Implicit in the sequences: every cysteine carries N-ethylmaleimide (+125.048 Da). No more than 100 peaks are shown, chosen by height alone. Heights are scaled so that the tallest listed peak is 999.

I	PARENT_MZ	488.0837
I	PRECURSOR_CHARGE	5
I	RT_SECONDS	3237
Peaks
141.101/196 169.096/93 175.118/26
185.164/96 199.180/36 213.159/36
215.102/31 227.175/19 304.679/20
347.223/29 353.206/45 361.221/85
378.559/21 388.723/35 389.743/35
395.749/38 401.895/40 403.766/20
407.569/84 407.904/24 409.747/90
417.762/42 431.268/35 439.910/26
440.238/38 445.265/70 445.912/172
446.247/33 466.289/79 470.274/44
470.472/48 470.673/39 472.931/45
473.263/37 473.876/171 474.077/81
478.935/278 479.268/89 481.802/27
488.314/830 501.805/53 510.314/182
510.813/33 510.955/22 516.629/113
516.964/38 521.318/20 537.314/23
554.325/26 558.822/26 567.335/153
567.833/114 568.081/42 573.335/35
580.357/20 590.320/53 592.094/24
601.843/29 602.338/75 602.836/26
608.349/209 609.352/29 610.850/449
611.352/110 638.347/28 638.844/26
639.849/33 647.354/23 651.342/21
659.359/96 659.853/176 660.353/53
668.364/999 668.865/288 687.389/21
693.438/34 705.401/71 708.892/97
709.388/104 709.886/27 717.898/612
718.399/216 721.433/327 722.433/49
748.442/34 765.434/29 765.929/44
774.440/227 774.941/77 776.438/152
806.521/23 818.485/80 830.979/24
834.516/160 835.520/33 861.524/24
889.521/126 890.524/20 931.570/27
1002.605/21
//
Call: APPRVPSALLVDSNGAIPRPRPR (high, 98%)
Bond coverage: 14 of 22; Precursor neutral mass: 2435.382 Da; Order not shown by the fragments: P3-V5, P6-S7, A16-I17, P18-P22
Fragment assignments:
- 141.10: a2
- 169.10: b2
- 175.12: y1
- 185.16: int. LV-CO
- 199.18: int. LL-CO
- 213.16: int. LV
- 215.10: int. VD
- 227.18: int. LL
- 353.21: b7(2+)
- 378.56: y10(3+)
- 388.72: b8(2+)
- 389.74: y6(2+)
- 407.57: y11(3+)
- 407.90: y11(3+) iso1
- 445.27: b9(2+)
- 445.91: y12(3+)
- 446.25: y12(3+) iso1
- 473.88: y22(5+)
- 474.08: y22(5+) iso1
- 478.94: y13(3+)
- 479.27: y13(3+) iso1
- 481.80: y8(2+)
- 501.81: b10(2+)
- 510.31: y9(2+)
- 510.81: y9(2+) iso1
- 516.63: y14(3+)
- 516.96: y14(3+) iso1
- 521.32: b5
- 537.31: int. PRVPS
- 554.33: y15(3+)
- 558.82: y10-NH3(2+)
- 567.34: y10(2+)
- 567.83: y10(2+) iso1
- 601.84: y11-H2O(2+)
- 602.34: y11-NH3(2+)
- 602.84: y11-NH3(2+) iso1
- 608.35: int. PRVPSA
- 609.35: int. PRVPSA iso1
- 610.85: y11(2+)
- 611.35: y11(2+) iso1
- 659.36: y12-H2O(2+)
- 659.85: y12-NH3(2+)
- 660.35: y12-NH3(2+) iso1
- 668.36: y12(2+)
- 668.87: y12(2+) iso1
- 687.39: b7-H2O
- 705.40: b7
- 708.89: y13-H2O(2+)
- 709.39: b14(2+)
- 709.89: b14(2+) iso1
- 717.90: y13(2+)
- 718.40: y13(2+) iso1
- 748.44: a8
- 765.43: y14-H2O(2+)
- 765.93: y14-NH3(2+)
- 774.44: y14(2+)
- 774.94: y14(2+) iso1
- 776.44: b8
- 830.98: y15(2+)
- 861.52: a9
- 889.52: b9
- 890.52: b9 iso1
- 1002.61: b10

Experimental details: Organisms in this study: Yarrowia lipolytica and Rhodotorula toruloides. Experimental condition: strain: IFO0880; material: cells; method: label-free data-dependent acquisition, Orbitrap Fusion Lumos. Digested with trypsin. The peptide ions were fragmented by HCD.